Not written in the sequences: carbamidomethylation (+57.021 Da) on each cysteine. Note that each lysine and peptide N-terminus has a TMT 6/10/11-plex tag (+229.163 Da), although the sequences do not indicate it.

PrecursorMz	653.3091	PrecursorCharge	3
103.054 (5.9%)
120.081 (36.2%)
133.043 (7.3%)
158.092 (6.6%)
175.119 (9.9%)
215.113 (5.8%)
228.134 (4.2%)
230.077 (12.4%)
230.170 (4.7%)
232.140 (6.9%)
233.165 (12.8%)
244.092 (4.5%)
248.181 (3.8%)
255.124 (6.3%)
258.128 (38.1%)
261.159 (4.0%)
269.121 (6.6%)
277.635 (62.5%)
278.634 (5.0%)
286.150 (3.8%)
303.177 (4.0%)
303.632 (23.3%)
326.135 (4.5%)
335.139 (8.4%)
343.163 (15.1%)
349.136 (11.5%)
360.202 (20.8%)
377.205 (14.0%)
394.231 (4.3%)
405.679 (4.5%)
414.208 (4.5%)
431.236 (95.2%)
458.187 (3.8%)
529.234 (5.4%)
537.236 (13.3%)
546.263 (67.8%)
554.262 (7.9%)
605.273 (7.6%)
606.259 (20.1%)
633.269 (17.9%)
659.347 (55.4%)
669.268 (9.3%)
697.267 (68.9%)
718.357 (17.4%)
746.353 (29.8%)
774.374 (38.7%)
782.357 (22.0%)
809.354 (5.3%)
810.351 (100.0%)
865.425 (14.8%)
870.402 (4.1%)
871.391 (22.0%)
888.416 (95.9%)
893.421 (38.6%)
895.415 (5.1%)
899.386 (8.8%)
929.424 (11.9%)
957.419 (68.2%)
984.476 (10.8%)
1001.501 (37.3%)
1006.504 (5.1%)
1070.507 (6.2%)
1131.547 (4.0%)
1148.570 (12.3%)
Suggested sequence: M[Oxidation]CCLFINDLDAGAGR [firm]
Modifications: oxidation on M1; Elemental formula: C78[13C]4H133N22[15N]O26S3; Monoisotopic mass: 1956.9059 Da; Explained intensity: 79%; Bonds covered: 14 of 14; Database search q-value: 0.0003
Annotated peaks:
| m/z | ion |
|---|---|
| 175.119 | y1 |
| 232.140 | y2 |
| 303.177 | y3 |
| 360.202 | y4 |
| 431.236 | y5 |
| 546.263 | y6 |
| 659.347 | y7 |
| 774.374 | y8 |
| 888.416 | y9 |
| 1001.501 | y10 |
| 1148.570 | y11 |
| 377.205 | b1 |
| 537.236 | b2 |
| 697.267 | b3 |
| 810.351 | b4 |
| 957.419 | b5 |
| 1070.507 | b6 |
| 158.092 | y1-NH3 |
| 215.113 | y2-NH3 |
| 286.150 | y3-NH3 |
| 414.208 | y5-NH3 |
| 529.234 | y6-NH3 |
| 870.402 | y9-H2O |
| 871.391 | y9-NH3 |
| 984.476 | y10-NH3 |
| 1131.547 | y11-NH3 |
| 782.357 | y14-H2O 2+ |
| 633.269 | b3-CH4SO |
| 746.353 | b4-CH4SO |
| 893.421 | b5-CH4SO |
| 1006.504 | b6-CH4SO |
| 669.268 | a3 |
| 929.424 | a5 |
| 228.134 | int(IN) |
| 230.077 | int(ND) |
| 233.165 | int(LF-CO) |
| 244.092 | int(DAG) |
| 261.159 | int(LF) |
| 343.163 | int(IND) |
| 458.187 | int(NDLD) |
| 120.081 | F immonium |
| 133.043 | C(cam) immonium |
| 230.170 | cleaved tag |

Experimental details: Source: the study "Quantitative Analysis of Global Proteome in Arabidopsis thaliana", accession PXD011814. The sample is from Arabidopsis thaliana. The sample: material: seedling. The peptides come from proteins digested with trypsin. Instrument: Q Exactive, HCD.